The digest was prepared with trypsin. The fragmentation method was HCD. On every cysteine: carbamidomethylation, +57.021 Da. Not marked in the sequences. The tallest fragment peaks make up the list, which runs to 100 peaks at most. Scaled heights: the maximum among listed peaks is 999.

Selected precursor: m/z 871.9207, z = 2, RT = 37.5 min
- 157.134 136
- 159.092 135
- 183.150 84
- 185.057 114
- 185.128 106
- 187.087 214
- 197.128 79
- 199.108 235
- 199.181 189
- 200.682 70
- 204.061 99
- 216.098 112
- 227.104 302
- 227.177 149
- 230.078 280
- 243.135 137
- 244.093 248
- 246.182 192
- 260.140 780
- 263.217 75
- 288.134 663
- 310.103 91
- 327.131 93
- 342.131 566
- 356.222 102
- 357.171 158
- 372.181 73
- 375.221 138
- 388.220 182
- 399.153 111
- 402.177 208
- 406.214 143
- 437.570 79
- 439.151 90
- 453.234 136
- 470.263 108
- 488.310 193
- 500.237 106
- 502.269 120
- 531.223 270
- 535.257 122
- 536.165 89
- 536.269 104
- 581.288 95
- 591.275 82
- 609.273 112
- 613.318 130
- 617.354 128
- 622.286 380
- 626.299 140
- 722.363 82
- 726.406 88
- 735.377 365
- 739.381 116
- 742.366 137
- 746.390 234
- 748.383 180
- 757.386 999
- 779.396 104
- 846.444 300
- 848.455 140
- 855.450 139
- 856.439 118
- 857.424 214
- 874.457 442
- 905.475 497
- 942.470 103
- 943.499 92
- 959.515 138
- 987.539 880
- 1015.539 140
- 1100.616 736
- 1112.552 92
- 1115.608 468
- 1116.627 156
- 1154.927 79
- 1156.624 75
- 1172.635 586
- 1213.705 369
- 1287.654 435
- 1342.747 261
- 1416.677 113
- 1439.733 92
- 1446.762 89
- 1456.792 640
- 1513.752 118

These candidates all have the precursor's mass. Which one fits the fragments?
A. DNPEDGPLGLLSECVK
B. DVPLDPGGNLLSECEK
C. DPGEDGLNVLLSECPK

Answer: A
Matched b and y ion counts: 16 for A, 0 for B and 3 for C.

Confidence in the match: secure
Ion assignments: 230.08 b_2; 246.18 y_2; 310.10 b_3-NH3; 327.13 b_3; 342.13 int. PED; 399.15 int. PEDG; 406.21 y_3; 439.15 b_4-NH3; 453.23 y_8++; 535.26 y_4; 622.29 y_5; 735.38 y_6; 748.38 y_14-H2O++; 757.39 y_14++; 848.46 y_7; 905.48 y_8; 1115.61 y_10; 1172.64 y_11; 1287.65 y_12; 1416.68 y_13; 1513.75 y_14
Likely also present: TWNELLLQEEIEVK, 2+, precursor 872.47. Ions: 288.13 b_2; 402.18 b_3; 488.31 y_4; 531.22 b_4; 617.35 y_5; 746.39 y_6; 874.46 y_7; 987.54 y_8; 1100.62 y_9; 1213.71 y_10; 1342.75 y_11; 1456.79 y_12